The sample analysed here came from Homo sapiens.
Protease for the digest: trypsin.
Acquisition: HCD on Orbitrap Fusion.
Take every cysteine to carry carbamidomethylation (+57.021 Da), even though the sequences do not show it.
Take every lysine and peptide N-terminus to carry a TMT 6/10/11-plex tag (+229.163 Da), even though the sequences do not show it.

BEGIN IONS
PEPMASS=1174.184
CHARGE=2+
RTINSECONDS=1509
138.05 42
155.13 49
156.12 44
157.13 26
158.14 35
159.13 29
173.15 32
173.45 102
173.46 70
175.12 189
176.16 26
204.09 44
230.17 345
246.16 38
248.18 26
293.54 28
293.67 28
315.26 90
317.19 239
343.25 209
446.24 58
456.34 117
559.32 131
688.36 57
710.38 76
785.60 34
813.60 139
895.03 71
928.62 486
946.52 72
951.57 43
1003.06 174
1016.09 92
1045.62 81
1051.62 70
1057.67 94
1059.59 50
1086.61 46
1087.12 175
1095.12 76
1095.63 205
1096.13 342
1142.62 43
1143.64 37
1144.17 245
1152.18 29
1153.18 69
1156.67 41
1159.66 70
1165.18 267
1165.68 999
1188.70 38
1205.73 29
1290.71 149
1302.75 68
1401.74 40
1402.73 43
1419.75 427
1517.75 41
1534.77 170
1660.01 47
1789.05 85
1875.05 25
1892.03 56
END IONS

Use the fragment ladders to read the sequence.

Since the precursor at m/z 1174.184 has charge 2+, its neutral mass is 2346.353 Da.

Starting from water plus a proton (19.018), the y series reads from the C-terminus:
y1 175.12: +156.10 = R
y2 246.16: +71.04 = A
y3 317.19: +71.03 = A
y4 446.24: +129.05 = E
y5 559.32: +113.08 = L/I
y6 688.36: +129.04 = E
y7 1045.62: +357.26 = K(+229.16)
y8 1159.66: +114.04 = N
y9 1290.71: +131.05 = M
y10 1419.75: +129.04 = E
y11 1534.77: +115.02 = D
y12 1892.03: +357.26 = K(+229.16)
Delta mass, final y ion to intact peptide (MH+): 455.33 = maybe L/I + L/I, after taking off the terminal +229.16

The b series is read from the N-terminus and starts from a proton (1.007):
b1 343.25: +342.24 = L/I with the terminal +229.16
b2 456.34: +113.09 = L/I
b3 813.60: +357.26 = K(+229.16)
b4 928.62: +115.02 = D
b5 1057.67: +129.05 = E
b6 1188.70: +131.03 = M
b7 1302.75: +114.05 = N
b8 1660.01: +357.26 = K(+229.16)
b9 1789.05: +129.04 = E

This spectrum was matched to ILKDEMNKEIEAAR, which has a computed mass of 2346.355 Da. Caveat: nothing in these steps tells L from I.

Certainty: very high
Peaks accounted for: 1165.68 (precursor-17^2), 928.62 (b4), 1419.75 (y10), 230.17 (tag ion), 1165.18 (precursor-18^2), 317.19 (y3), 343.25 (b1), 175.12 (y1), 1087.12 (b13^2), 1003.06 (y13^2), 1534.77 (y11), 1290.71 (y9), 813.60 (b3), 559.32 (y5), 456.34 (b2), 1057.67 (b5), 1016.09 (b11^2), 315.26 (a1), 1789.05 (b9), 1045.62 (y7), 710.38 (y10^2), 946.52 (y12^2), 895.03 (b9^2), 1051.62 (b12^2), 1159.66 (y8), 1302.75 (b7), 446.24 (y4), 688.36 (y6), 1892.03 (y12), 1660.01 (b8), 1402.73 (y10-17), 951.57 (b10^2), 1142.62 (y8-17), 1517.75 (y11-17), 1401.74 (y10-18), 1188.70 (b6), 246.16 (y2), 785.60 (a3)